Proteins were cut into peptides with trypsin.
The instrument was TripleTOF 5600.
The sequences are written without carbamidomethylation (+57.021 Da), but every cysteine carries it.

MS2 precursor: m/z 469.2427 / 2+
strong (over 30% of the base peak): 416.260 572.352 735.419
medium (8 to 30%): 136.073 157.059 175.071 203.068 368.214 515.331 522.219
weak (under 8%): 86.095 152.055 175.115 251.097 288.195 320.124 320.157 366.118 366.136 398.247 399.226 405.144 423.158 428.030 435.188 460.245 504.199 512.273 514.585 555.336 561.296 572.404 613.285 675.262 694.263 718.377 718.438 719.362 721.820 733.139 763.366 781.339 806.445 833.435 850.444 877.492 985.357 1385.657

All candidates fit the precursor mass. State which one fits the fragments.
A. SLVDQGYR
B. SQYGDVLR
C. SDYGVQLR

Option C. Count the b and y ions that match: 2 for A, 2 for B and 11 for C.

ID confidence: 0.99
Fragment annotation: 416.260 = y3 | 515.331 = y4 | 572.352 = y5 | 735.419 = y6 | 368.214 = y6²⁺ | 850.444 = y7 | 203.068 = b2 | 366.136 = b3 | 423.158 = b4 | 522.219 = b5 | 763.366 = b7 | 555.336 = y5-NH3 | 718.377 = y6-NH3 | 833.435 = y7-NH3 | 405.144 = b4-H2O | 175.071 = a2 | 460.245 = precursor-H2O²⁺ | 435.188 = internal DYGV | 86.095 = imm. L/I | 136.073 = imm. Y